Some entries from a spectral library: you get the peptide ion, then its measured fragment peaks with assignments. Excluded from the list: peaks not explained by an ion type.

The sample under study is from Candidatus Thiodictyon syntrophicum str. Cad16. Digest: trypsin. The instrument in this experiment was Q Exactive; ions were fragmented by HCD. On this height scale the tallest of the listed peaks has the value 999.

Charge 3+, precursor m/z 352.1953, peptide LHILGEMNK
129.102 269 y1-H2O
130.086 74 y1-NH3
147.113 85 y1
187.071 63 int(GE)
223.155 50 a2
244.129 61 y2-NH3
251.150 999 b2
261.156 271 y2
346.223 63 b3-H2O
364.234 568 b3
392.195 97 y3
578.261 83 y5
Assignment confidence: very high

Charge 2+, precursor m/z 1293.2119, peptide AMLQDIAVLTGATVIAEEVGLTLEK
203.085 235 b2
242.150 250 int(LQ)
300.155 398 int(DIA)
316.169 120 b3
357.176 700 int(LQD)
373.190 239 int(MLQ)
389.240 106 y3
428.214 200 int(QDIA)
470.261 209 int(LQDI)
488.218 295 int(MLQD)
490.287 417 y4
559.256 533 b5
603.371 185 y5
644.344 103 a6
660.392 629 y6
672.337 357 b6
743.376 387 b7
759.461 283 y7
842.444 566 b8
888.503 238 y8
955.531 94 b9
1017.549 248 y9
1088.585 472 y10
1201.668 677 y11
1300.744 239 y12
1401.786 416 y13
1472.826 270 y14
1529.841 999 y15
1630.895 769 y16
1743.972 589 y17
1843.046 283 y18
1914.078 276 y19
Assignment confidence: very high

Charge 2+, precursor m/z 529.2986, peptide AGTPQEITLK
129.066 41 b2
129.102 132 y1-H2O
130.086 138 y1-NH3
147.113 169 y1
159.076 43 int(GT)
226.118 144 int(PQ)
230.113 128 b3
260.197 42 y2
309.155 41 b4-H2O
355.161 190 int(PQE)
361.245 137 y3
406.232 111 y7-NH3^2
414.745 999 y7^2
456.264 291 y8-H2O^2
468.246 125 int(PQEI)
474.328 106 y4
484.775 62 y9-H2O^2
569.291 44 int(PQEIT)
603.372 244 y5
682.376 48 int(PQEITL)
714.404 100 y6-NH3
731.432 235 y6
828.482 593 y7
Assignment confidence: very high